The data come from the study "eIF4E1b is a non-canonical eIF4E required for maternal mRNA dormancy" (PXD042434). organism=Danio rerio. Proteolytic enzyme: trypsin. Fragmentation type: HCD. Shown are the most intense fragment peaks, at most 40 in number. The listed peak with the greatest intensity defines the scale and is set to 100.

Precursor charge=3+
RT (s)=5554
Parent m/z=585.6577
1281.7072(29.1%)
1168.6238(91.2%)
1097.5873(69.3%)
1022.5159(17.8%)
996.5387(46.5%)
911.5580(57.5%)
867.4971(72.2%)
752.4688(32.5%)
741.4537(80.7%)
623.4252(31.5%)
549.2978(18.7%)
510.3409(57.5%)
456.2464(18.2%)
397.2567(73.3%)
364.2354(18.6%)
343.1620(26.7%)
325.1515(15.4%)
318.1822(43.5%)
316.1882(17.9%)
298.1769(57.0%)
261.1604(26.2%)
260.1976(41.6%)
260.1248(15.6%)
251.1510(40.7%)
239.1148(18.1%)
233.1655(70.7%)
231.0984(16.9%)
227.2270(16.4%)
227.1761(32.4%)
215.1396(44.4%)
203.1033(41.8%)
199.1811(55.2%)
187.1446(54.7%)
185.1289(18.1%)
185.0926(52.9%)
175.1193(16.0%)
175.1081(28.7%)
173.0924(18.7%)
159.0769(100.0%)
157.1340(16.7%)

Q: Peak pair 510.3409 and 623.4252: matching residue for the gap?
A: That is a gap of 113.0843, so it matches leucine or isoleucine (L/I) (residue mass 113.0841).

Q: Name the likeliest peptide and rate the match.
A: SATTLLATEDEILHLK [99%]

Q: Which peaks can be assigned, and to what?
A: [(260.1976, "y2"), (397.2567, "y3"), (510.3409, "y4"), (623.4252, "y5"), (752.4688, "y6"), (867.4971, "y7"), (996.5387, "y8"), (1097.5873, "y9"), (549.2978, "y9 2+"), (1168.6238, "y10"), (1281.7072, "y11"), (159.0769, "b2"), (260.1248, "b3"), (343.1620, "b4-H2O"), (456.2464, "b5-H2O"), (157.1340, "internal-LA-CO"), (173.0924, "internal-AT"), (175.1081, "internal-TT-CO"), (185.0926, "internal-TT-H2O"), (185.1289, "internal-LA"), (187.1446, "internal-TL-CO"), (199.1811, "internal-LL-CO"), (203.1033, "internal-TT"), (215.1396, "internal-TL"), (227.1761, "internal-LL"), (231.0984, "internal-TE"), (251.1510, "internal-LH"), (298.1769, "internal-TTL-H2O"), (316.1882, "internal-TTL"), (364.2354, "internal-ILH")]